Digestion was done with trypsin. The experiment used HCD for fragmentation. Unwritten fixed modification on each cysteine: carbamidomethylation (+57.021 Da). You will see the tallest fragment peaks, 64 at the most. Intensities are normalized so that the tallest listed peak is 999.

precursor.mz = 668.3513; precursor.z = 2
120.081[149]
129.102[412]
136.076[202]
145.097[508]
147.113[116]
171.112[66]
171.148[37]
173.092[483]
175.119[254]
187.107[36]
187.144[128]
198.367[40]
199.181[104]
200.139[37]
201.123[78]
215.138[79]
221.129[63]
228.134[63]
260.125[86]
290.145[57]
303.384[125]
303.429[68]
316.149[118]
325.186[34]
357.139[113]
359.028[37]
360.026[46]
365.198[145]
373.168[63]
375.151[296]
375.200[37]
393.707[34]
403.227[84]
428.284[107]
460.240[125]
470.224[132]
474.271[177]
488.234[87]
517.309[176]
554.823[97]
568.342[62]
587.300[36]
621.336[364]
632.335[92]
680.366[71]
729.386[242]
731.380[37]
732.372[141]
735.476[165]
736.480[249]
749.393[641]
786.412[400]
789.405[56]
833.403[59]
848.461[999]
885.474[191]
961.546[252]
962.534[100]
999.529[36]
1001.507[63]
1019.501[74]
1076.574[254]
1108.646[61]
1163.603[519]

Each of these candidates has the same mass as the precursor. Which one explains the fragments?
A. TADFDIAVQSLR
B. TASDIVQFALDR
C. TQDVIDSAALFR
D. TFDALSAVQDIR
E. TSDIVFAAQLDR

Option B. How many b and y ions does each candidate match? 4 for A, 16 for B, 1 for C, 2 for D and 3 for E.

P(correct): 0.99
Marked peaks: 120.08 -> immonium F, 145.10 -> a2, 173.09 -> b2, 175.12 -> y1, 200.14 -> int VQ-CO, 228.13 -> int VQ, 260.13 -> b3, 290.15 -> y2, 316.15 -> int SDI, 357.14 -> b4-H2O, 375.15 -> b4, 375.20 -> y6^2+, 403.23 -> y3, 460.24 -> a5, 470.22 -> b5-H2O, 474.27 -> y4, 488.23 -> b5, 587.30 -> b6, 621.34 -> y5, 731.38 -> y6-H2O, 732.37 -> y6-NH3, 749.39 -> y6, 848.46 -> y7, 961.55 -> y8, 1076.57 -> y9, 1163.60 -> y10